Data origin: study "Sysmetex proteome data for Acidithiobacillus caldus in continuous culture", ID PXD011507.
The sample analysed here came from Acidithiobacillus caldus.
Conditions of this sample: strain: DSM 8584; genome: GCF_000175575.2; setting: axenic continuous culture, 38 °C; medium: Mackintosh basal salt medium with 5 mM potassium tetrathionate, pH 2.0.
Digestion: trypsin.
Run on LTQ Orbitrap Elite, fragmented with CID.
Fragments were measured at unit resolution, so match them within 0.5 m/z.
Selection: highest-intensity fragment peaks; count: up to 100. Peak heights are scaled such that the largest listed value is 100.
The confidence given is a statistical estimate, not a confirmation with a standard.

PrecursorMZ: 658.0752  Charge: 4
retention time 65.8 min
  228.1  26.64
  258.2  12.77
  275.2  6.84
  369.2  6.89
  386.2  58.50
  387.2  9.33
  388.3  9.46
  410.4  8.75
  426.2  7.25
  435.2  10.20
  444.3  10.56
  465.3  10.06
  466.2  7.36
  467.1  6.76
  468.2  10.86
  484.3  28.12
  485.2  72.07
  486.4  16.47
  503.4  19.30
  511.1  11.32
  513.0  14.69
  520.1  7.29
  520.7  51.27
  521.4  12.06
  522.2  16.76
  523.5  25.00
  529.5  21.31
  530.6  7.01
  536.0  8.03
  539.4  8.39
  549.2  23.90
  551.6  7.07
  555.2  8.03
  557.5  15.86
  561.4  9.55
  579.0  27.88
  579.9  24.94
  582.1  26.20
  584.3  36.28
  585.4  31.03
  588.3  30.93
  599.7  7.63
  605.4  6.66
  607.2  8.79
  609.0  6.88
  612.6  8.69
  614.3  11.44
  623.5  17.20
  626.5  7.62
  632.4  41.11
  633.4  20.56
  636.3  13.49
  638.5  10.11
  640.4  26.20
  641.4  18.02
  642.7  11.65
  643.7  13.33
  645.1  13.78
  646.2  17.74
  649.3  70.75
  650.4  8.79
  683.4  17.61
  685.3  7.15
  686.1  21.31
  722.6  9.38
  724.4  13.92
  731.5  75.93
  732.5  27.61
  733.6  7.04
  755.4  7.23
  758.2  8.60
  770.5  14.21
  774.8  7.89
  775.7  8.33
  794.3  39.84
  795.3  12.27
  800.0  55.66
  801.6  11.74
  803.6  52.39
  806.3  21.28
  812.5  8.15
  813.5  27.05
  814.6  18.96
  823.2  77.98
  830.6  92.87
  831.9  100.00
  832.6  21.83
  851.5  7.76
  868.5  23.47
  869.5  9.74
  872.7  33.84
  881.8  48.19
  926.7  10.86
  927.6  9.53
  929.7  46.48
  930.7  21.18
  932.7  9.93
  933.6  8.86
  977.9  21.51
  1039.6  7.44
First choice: TLNDLTPIVGGTMNTIHSMTNDQR
Confidence: 0.99
Chemical formula: C108H181N33O39S2 | Mass error: +3.1 ppm | Intensity explained: 16% | Backbone bonds with an ion: 7 of 23 | Observed mass: 2628.272 Da | Stretches of unproven order: T1-D4, L5-P7, M13-R24
Fragment assignments: b4 (444.3), y16³⁺ (588.3), b6-H2O (640.4), y12²⁺ (724.4), b7 (755.4), y13²⁺ (774.8), y14²⁺ (803.6), y15²⁺ (831.9), b8 (868.5), b8 isotope (869.5), y16²⁺ (881.8)